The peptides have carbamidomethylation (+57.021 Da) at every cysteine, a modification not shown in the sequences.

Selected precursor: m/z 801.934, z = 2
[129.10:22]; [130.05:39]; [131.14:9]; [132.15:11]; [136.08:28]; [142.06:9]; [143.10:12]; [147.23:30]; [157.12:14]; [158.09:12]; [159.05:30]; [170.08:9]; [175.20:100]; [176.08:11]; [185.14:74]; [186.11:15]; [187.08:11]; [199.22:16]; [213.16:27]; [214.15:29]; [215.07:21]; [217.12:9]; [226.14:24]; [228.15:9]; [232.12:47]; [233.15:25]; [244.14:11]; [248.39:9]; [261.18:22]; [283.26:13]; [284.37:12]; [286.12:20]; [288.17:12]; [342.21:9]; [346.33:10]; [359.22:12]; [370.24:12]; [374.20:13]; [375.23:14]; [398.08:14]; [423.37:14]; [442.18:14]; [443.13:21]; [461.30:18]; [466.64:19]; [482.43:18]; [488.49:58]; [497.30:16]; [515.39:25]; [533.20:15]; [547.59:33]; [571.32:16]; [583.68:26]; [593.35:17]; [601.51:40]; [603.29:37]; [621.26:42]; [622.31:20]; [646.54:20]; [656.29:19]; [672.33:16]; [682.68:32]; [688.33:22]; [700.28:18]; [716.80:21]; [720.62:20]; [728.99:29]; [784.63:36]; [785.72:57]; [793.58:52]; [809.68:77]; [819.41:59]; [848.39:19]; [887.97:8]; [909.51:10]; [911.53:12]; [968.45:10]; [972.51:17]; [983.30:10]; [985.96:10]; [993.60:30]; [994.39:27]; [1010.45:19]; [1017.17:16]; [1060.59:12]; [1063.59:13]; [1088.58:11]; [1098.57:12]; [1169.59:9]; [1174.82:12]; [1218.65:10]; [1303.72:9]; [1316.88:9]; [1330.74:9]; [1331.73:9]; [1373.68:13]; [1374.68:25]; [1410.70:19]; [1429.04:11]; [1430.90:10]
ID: LVAGGTERPEAYALR
Est. probability: 99%
Other contenders: none
Monoisotopic mass: 1601.8526 Da
Bonds covered: 8 of 14
Taxon: Mycolicibacterium smegmatis
Residues whose order the peaks leave open: L1-V2, A3-G5, T6-E7, P9-E10, A11-Y12
Fragment annotation: 136.08 Y immonium, 157.12 y1-H2O, 175.20 y1, 185.14 a2, 213.16 b2, 288.17 y2, 342.21 y3-NH3, 359.22 y3, 370.24 a5, 398.08 b5, 488.49 y8 2+, 593.35 y5, 603.29 y10 2+, 784.63 b8, 819.41 y7, 1010.45 b10, 1063.59 b11-H2O, 1373.68 y13-NH3, 1410.70 b14-H2O

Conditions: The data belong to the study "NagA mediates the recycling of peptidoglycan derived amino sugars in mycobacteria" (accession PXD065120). Organism of origin: Mycolicibacterium smegmatis. Sample conditions: material: whole cells; medium: Middlebrook 7H9; time: mid-exponential phase (OD600 0.8); genotype: nagA deletion mutant. The proteins underwent trypsin digestion. The spectra were recorded on Orbitrap Fusion. Fragment m/z values are accurate only to about 0.5.